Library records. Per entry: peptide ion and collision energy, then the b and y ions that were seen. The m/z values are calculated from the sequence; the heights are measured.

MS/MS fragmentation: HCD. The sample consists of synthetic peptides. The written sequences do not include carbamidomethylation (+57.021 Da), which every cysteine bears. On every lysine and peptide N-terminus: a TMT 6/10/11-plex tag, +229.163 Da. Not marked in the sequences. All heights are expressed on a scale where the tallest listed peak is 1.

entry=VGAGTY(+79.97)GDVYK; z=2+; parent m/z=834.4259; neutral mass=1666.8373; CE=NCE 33
# m/z	Abundance	Annotation
329.2386	0.790	b1
376.2757	1.000	y1
386.2601	0.340	b2
457.2972	0.550	b3
514.3187	0.170	b4
539.3391	0.420	y2
615.3663	0.110	b5
638.4075	0.860	y3
753.4344	0.080	y4
810.4559	0.170	y5
858.3960	0.050	b6
1030.4445	0.520	b8
1053.4856	0.090	y6
1129.5128	0.130	b9
1154.5332	0.100	y7
1211.5547	0.290	y8
1282.5918	0.100	y9
1292.5762	0.150	b10
1339.6133	0.380	y10
END

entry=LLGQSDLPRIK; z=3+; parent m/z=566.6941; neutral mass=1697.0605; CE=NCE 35
# m/z	Abundance	Annotation
343.2543	0.080	b1
371.7605	0.070	y4++
376.2757	0.060	y1
428.3025	1.000	y5++
456.3383	0.060	b2
489.3598	0.050	y2
513.3598	0.020	b3
529.3320	0.010	y7++
605.3613	0.030	b9++
621.8720	0.070	y9++
641.4184	0.030	b4
678.4141	0.140	y10++
728.4504	0.010	b5
843.4774	0.290	b6
956.5614	0.020	b7
END

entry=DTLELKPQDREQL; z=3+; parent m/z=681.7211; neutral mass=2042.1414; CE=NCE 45
# m/z	Abundance	Annotation
132.1019	0.110	y1
260.1605	0.050	y2
345.1971	1.000	b1
389.2031	0.010	y3
446.2448	0.610	b2
545.3042	0.630	y4
559.3289	0.400	b3
579.8604	0.510	b6++
621.8538	0.070	y8++
628.3867	0.020	b7++
678.3959	0.070	y9++
688.3715	0.760	b4
692.4160	0.050	b8++
742.9172	0.030	y10++
749.9295	0.110	b9++
788.3897	0.030	y6
799.4592	0.020	y11++
801.4556	0.260	b5
849.9830	0.030	y12++
885.4424	0.390	y7
1242.7003	0.040	y8
1355.7844	0.010	y9
1484.8270	0.010	y10
END

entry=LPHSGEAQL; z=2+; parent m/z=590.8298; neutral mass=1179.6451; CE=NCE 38
# m/z	Abundance	Annotation
132.1019	0.040	y1
260.1605	0.030	y2
332.7026	0.240	b4++
343.2543	0.350	b1
361.2133	0.230	b5++
425.7346	1.000	b6++
440.3070	0.090	b2
461.2532	0.580	b7++
525.2825	0.160	b8++
577.3660	0.290	b3
664.3979	0.070	b4
721.4194	0.050	b5
850.4620	0.190	b6
921.4991	0.100	b7
END

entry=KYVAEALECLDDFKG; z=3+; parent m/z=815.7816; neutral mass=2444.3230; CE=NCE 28
# m/z	Abundance	Annotation
294.2177	0.020	b1++
375.7494	0.030	b2++
425.2836	0.150	b3++
433.2972	0.230	y2
460.8021	0.120	b4++
462.2554	0.020	y6++
525.3234	0.320	b5++
542.2708	0.090	y7++
560.8420	0.630	b6++
580.3656	0.360	y3
587.4281	0.030	b1
606.7921	0.030	y8++
617.3840	0.780	b7++
663.3340	0.020	y9++
681.9053	1.000	b8++
695.3926	0.300	y4
750.4915	0.020	b2
761.9207	0.640	b9++
810.4195	0.930	y5
818.4626	0.360	b10++
849.5599	0.030	b3
875.9761	0.290	b11++
920.5970	0.030	b4
923.5035	0.210	y6
933.4896	0.330	b12++
1007.0238	0.070	b13++
1049.6395	0.040	b5
1083.5342	0.270	y7
1120.6766	0.060	b6
1212.5768	0.180	y8
1233.7607	0.050	b7
1325.6609	0.050	y9
1362.8033	0.050	b8
1396.6980	0.030	y10
1525.7406	0.020	y11
1596.7777	0.010	y12
END

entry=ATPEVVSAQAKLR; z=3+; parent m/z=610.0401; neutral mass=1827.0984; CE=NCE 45
# m/z	Abundance	Annotation
175.1190	0.390	y1
288.2030	0.070	y2
301.2073	0.620	b1
358.7527	0.040	y4++
402.2550	0.710	b2
422.7820	0.030	y5++
458.3005	0.060	y6++
501.8165	0.040	y7++
551.3507	0.050	y8++
600.8849	0.100	y9++
628.3503	1.000	b4
645.4609	0.040	y3
665.4062	0.060	y10++
713.9326	0.300	y11++
716.4980	0.070	y4
727.4188	0.470	b5
764.4564	0.050	y12++
770.9586	0.020	b11++
826.4872	0.100	b6
827.5006	0.130	b12++
844.5566	0.090	y5
913.5192	0.040	b7
915.5937	0.140	y6
1002.6257	0.410	y7
1101.6942	0.220	y8
1112.6149	0.030	b9
1200.7626	0.070	y9
1329.8052	0.060	y10
1426.8579	0.100	y11
END

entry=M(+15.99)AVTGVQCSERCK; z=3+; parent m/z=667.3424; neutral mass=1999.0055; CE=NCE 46
# m/z	Abundance	Annotation
346.7074	0.190	y3++
376.2757	1.000	y1
377.2056	0.130	b1
411.2287	0.120	y4++
448.2427	0.110	b2
454.7447	0.100	y5++
534.7600	0.030	y6++
536.3064	0.580	y2
547.3112	0.050	b3
648.3588	0.060	b4
676.8342	0.420	y9++
692.4075	0.110	y3
705.3802	0.170	b5
727.3581	0.230	y10++
776.8923	0.110	y11++
812.4108	0.310	y12++
821.4501	0.060	y4
908.4821	0.100	y5
932.5073	0.060	b7
1068.5128	0.180	y6
1179.5699	0.230	b9
1196.5713	0.290	y7
1295.6398	0.070	y8
1352.6613	0.190	y9
1453.7089	0.220	y10
END

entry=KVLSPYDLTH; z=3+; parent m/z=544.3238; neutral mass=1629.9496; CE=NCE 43
# m/z	Abundance	Annotation
156.0768	1.000	y1
257.1244	0.140	y2
294.2177	0.130	b1++
343.7519	0.210	b2++
370.2085	0.010	y3
400.2939	0.340	b3++
443.8099	0.500	b4++
492.3363	0.020	b5++
573.8680	0.080	b6++
587.4281	0.110	b1
631.3815	0.640	b7++
686.4965	0.070	b2
799.5806	0.060	b3
886.6126	0.050	b4
1261.7556	0.030	b7
END

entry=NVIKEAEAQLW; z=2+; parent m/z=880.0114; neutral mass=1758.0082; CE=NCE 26
# m/z	Abundance	Annotation
205.0972	0.010	y1
318.1812	0.030	y2
344.2131	0.010	b1
443.2816	0.030	b2
521.8367	0.030	b5++
556.3656	0.020	b3
557.3552	0.030	b6++
621.8765	0.100	b7++
657.3951	0.080	b8++
721.4244	0.730	b9++
777.9664	1.000	b10++
913.6235	0.010	b4
1042.6661	0.010	b5
1113.7032	0.020	b6
1203.6571	0.020	y8
1242.7458	0.020	b7
1313.7830	0.030	b8
1316.7412	0.020	y9
1441.8416	0.020	b9
END

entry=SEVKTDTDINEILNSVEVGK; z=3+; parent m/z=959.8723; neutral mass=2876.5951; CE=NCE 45
# m/z	Abundance	Annotation
317.2022	0.070	b1
376.2757	0.270	y1
433.2972	0.420	y2
446.2448	0.220	b2
451.7892	0.050	b4++
532.3656	0.240	y3
545.3132	0.120	b3
559.8265	0.420	b6++
610.3503	0.060	b7++
661.4082	0.220	y4
667.8638	1.000	b8++
724.4059	0.110	b9++
760.4766	0.090	y5
781.4273	0.390	b10++
845.9486	0.220	b11++
847.5087	0.090	y6
961.5516	0.130	y7
1074.6356	0.040	y8
1118.6458	0.070	b6
1334.7203	0.090	b8
END